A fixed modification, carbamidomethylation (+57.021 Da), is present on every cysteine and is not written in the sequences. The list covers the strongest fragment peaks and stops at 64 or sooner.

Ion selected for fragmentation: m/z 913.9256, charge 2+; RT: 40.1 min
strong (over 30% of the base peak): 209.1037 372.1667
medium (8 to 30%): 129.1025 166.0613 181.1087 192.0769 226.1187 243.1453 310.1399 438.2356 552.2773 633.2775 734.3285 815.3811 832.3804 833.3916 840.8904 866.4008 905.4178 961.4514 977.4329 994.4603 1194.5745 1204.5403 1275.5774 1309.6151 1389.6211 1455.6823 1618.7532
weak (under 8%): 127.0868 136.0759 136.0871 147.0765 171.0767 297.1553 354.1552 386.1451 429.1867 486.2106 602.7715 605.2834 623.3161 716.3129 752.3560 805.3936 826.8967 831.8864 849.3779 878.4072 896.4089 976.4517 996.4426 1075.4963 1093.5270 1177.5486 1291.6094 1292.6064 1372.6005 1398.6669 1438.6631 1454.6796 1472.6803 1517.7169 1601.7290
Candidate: AHYGGFTVQNEANKYQ
How sure: high, 99%
Modified residues: none | Calculated mass: 1825.8384 Da | Intensity explained: 79% | Residues the ladder does not order: none
Ions assigned:
m/z 136.0759: Y immonium
m/z 147.0765: y1
m/z 181.1087: a2
m/z 209.1037: b2
m/z 243.1453: internal NK
m/z 310.1399: y2
m/z 354.1552: b3-H2O
m/z 372.1667: b3
m/z 429.1867: b4
m/z 438.2356: y3
m/z 486.2106: b5
m/z 552.2773: y4
m/z 602.7715: b11++
m/z 605.2834: a6
m/z 623.3161: y5
m/z 633.2775: b6
m/z 716.3129: b7-H2O
m/z 734.3285: b7
m/z 752.3560: y6
m/z 815.3811: b8-H2O
m/z 831.8864: b15-H2O++
m/z 832.3804: b15-NH3++
m/z 833.3916: b8
m/z 840.8904: b15++
m/z 849.3779: y7-NH3
m/z 866.4008: y7
m/z 878.4072: y15++
m/z 905.4178: prec-NH3++
m/z 961.4514: b9
m/z 976.4517: y8-H2O
m/z 977.4329: y8-NH3
m/z 994.4603: y8
m/z 1075.4963: b10
m/z 1093.5270: y9
m/z 1177.5486: y10-NH3
m/z 1194.5745: y10
m/z 1204.5403: b11
m/z 1275.5774: b12
m/z 1372.6005: b13-NH3
m/z 1389.6211: b13
m/z 1398.6669: y12
m/z 1438.6631: y13-NH3
m/z 1455.6823: y13
m/z 1517.7169: b14
m/z 1601.7290: y14-NH3
m/z 1618.7532: y14

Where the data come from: Sampled organism(s): Homo sapiens. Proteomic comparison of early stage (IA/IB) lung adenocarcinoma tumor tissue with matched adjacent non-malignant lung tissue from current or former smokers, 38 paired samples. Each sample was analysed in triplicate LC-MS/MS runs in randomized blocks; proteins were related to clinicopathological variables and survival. Conditions of this sample: material: lung tissue; clinical group: lung adenocarcinoma tumor; method: nanoLC-MS/MS, Q Exactive Plus, data-dependent, label-free. Spectra were acquired by HCD fragmentation.